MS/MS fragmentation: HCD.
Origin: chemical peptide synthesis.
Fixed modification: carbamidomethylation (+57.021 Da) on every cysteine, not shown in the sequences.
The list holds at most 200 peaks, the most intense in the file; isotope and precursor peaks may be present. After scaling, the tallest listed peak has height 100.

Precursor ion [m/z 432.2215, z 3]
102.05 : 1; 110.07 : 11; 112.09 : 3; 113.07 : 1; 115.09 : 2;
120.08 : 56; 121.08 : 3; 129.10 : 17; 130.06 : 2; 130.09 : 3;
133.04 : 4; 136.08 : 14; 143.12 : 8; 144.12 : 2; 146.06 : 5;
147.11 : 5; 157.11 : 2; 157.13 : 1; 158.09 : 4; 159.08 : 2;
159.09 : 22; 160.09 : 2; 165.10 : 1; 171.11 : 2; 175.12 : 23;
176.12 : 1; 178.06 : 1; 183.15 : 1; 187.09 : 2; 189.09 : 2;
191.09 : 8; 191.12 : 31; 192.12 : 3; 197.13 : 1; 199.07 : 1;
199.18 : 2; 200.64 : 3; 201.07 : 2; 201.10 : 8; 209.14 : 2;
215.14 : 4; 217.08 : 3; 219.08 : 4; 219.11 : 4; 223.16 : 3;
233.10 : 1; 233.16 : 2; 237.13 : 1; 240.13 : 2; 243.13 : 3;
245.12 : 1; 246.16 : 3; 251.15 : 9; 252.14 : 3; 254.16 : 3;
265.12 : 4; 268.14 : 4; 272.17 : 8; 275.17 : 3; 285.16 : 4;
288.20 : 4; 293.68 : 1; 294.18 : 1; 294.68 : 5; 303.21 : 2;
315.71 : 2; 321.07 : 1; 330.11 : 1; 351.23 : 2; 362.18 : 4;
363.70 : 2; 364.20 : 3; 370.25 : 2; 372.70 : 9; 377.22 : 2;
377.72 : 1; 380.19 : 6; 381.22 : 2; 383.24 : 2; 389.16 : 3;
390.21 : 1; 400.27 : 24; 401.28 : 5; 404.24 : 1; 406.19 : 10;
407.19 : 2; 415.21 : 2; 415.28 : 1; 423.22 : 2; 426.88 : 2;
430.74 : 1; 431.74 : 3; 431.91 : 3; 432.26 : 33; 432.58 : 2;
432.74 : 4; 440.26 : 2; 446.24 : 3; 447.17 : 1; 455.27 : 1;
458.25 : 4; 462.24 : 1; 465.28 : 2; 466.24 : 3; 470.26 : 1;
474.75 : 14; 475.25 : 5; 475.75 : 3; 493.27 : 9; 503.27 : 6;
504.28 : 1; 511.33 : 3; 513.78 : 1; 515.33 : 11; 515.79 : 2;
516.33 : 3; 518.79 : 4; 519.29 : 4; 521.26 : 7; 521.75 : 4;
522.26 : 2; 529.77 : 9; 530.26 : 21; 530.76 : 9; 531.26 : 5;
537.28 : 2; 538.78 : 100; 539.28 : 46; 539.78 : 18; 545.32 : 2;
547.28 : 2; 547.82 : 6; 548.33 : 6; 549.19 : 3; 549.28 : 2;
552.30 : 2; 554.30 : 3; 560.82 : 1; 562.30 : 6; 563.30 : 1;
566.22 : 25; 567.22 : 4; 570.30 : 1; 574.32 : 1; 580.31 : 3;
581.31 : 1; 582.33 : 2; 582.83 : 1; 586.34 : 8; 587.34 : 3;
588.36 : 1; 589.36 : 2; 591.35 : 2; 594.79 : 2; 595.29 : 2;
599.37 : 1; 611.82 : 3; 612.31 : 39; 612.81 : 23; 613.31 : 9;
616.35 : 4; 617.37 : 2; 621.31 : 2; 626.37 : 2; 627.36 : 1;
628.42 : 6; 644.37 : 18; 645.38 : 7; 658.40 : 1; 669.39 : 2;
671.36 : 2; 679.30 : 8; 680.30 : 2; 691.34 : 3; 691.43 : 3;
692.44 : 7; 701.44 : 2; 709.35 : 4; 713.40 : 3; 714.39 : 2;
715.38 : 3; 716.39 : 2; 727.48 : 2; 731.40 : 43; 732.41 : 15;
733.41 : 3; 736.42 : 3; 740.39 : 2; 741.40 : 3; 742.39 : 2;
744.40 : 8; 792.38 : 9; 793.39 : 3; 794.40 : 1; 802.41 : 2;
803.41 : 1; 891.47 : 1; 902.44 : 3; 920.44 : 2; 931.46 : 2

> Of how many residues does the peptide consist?
10 amino acid residues.

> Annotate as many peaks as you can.
175.12 y1; 246.16 y2; 406.19 y3; 566.22 y4; 679.30 y5; 792.38 y6; 474.75 y7++; 538.78 y8++; 612.31 y9++; 219.11 b2; 503.27 b4; 252.14 b4++; 616.35 b5; 157.11 y1-H2O; 158.09 y1-NH3; 389.16 y3-NH3; 549.19 y4-NH3; 931.46 y7-NH3; 466.24 y7-NH3++; 530.26 y8-NH3++; 243.13 b4-H2O++; 191.12 a2; 588.36 a5; 321.07 internal-CC; 511.33 internal-QRLL; 112.09 imm(R-NH3); 120.08 imm(F); 133.04 imm(C(cam)); 121.08 imm(F) iso1; 176.12 y1 iso1; 192.12 a2 iso1; 407.19 y3 iso1; 475.25 y7++ iso1; 475.75 y7++ iso2; 504.28 b4 iso1; 530.76 y8-NH3++ iso1; 531.26 y8-NH3++ iso2; 539.28 y8++ iso1; 539.78 y8++ iso2; 567.22 y4 iso1; 612.81 y9++ iso1; 613.31 y9++ iso2; 793.39 y6 iso1; 794.40 y6 iso2

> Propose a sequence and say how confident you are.
AFQRLLCCAR
Confidence: confident

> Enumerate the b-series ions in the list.
b2, b4 and b5.

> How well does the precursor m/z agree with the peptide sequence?
Error -0.6 ppm vs. calculated m/z 432.2218.